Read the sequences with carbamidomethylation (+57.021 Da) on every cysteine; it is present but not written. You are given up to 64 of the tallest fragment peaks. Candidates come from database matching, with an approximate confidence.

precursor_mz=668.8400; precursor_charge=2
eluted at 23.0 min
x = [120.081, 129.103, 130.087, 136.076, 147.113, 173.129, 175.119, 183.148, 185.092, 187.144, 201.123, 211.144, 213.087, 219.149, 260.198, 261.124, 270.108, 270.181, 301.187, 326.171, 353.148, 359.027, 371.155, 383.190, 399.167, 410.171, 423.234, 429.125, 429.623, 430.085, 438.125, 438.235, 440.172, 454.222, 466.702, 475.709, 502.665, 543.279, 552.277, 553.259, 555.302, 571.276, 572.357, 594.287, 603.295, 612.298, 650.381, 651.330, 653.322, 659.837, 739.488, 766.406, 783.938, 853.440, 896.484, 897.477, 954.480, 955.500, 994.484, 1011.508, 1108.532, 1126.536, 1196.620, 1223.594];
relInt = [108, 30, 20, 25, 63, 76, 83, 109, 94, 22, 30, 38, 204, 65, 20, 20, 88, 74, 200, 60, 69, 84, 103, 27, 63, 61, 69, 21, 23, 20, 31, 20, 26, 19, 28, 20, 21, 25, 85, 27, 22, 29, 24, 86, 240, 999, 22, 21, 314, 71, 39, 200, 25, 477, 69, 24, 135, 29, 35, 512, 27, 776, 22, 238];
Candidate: LPDGTSLTQ[Deamidated]TFR (confident, 99%)
Modifications: deamidation on Q9
Formula: C58H93N15O21
Calculated mass: 1335.6670 Da
Precursor error: -1.2 ppm
Share of listed intensity explained: 79%
Protein match: UBX domain-containing protein 1 (UBXN1, Q04323)
Residues: 220-231
Protein's organism: Homo sapiens
Observed mass: 1335.665 Da
Labelled peaks: 612.298 [y11++]; 1126.536 [y10]; 1011.508 [y9]; 853.440 [y7]; 653.322 [y5]; 603.295 [y11-H2O++]; 1223.594 [y11]; 213.087 [internal PD]; 766.406 [y6]; 954.480 [y8]; 183.148 [a2]; 120.081 [F immonium]; 371.155 [internal PDGT]; 185.092 [internal PD-CO]; 270.108 [internal PDG]; 552.277 [y4]; 175.119 [y1]; 173.129 [internal SL-CO]; 659.837 [parent-H2O++]; 423.234 [y3]; 326.171 [b3]; 211.144 [b2]; 994.484 [y9-NH3]; 201.123 [internal SL]; 571.276 [b6]; 553.259 [b6-H2O]; 383.190 [b4]; 1108.532 [y10-H2O]; 543.279 [a6]

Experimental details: Source organism: Homo sapiens. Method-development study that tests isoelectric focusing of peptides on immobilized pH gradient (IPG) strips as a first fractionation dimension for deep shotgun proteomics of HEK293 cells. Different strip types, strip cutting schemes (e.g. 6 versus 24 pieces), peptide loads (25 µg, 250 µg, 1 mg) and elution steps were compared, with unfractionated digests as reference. Sample conditions: run type: fraction series; strain: HEK293; material: cells; fraction: 13. Proteins were subjected to digestion with trypsin. Fragmentation was carried out by HCD.